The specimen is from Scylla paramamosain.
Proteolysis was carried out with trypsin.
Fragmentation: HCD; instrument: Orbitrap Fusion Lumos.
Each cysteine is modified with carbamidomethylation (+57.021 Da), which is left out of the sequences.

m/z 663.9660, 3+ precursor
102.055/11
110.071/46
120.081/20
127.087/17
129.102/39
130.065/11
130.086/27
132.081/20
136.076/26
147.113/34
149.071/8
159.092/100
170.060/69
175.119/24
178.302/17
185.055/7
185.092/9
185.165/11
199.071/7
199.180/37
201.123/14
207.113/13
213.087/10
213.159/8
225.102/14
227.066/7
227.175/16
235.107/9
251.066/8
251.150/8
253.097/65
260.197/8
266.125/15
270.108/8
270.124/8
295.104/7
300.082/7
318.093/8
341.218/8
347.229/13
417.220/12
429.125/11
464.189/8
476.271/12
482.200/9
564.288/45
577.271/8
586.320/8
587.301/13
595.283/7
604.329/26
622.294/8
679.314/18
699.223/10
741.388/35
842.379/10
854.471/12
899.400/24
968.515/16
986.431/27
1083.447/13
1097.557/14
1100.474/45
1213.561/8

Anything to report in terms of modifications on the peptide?
Yes, this peptide carries oxidation on M2.

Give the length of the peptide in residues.
Residues: 16.

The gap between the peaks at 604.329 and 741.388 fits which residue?
Gap: 137.059 | Match: histidine (H) | Residue mass: 137.059

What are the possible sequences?
1) WM[+15.9949]EDSDLENLHQESLK	secure

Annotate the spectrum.
102.055 imm E | 110.071 imm H | 129.102 y1-H2O | 130.086 y1-NH3 | 147.113 y1 | 159.092 imm W | 260.197 y2 | 270.124 b2-CH4SO | 300.082 internal DSD-H2O | 318.093 internal DSD | 347.229 y3 | 476.271 y4 | 482.200 internal HQES | 586.320 y5-H2O | 587.301 y5-NH3 | 604.329 y5 | 741.388 y6 | 854.471 y7 | 968.515 y8 | 1097.557 y9